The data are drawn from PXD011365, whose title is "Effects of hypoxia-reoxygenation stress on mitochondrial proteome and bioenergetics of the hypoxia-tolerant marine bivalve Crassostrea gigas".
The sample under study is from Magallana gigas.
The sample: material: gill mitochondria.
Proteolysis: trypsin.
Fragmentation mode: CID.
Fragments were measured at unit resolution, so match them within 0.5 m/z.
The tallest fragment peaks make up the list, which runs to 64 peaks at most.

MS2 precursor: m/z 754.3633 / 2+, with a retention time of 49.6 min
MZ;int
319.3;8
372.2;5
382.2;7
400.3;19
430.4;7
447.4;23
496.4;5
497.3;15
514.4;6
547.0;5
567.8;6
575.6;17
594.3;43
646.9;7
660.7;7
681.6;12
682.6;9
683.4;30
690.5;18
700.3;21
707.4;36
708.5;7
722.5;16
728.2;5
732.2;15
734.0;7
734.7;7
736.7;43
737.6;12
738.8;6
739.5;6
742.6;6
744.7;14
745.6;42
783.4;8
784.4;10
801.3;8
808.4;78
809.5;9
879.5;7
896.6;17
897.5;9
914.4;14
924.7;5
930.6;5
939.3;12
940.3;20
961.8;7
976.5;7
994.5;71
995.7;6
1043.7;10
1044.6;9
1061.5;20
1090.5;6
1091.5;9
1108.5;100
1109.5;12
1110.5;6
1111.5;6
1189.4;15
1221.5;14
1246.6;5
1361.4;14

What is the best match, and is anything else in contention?
GASAINWTLM[Oxidation]QGDK (confidence 99%)

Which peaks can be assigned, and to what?
  319.3 y3
  372.2 a5
  382.2 b5-H2O
  400.3 b5
  447.4 y4
  496.4 b6-H2O
  497.3 b6-NH3
  514.4 b6
  594.3 y5
  646.9 y11^2+
  683.4 b7-NH3
  700.3 b7
  707.4 y6
  708.5 y6 isotope
  745.6 prec-H2O^2+
  783.4 b8-H2O
  784.4 b8-NH3
  801.3 b8
  808.4 y7
  809.5 y7 isotope
  896.6 b9-H2O
  914.4 b9
  976.5 y8-H2O
  994.5 y8
  995.7 y8 isotope
  1061.5 b10
  1090.5 y9-H2O
  1091.5 y9-NH3
  1108.5 y9
  1109.5 y9 isotope
  1189.4 b11
  1221.5 y10
  1246.6 b12

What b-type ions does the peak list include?
b5, b6, b7, b8, b9, b10, b11 and b12.

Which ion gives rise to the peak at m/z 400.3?
The signal at m/z 400.3 is annotated b5: the first 5 residues (GASAI), charge 1+.

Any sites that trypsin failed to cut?
No.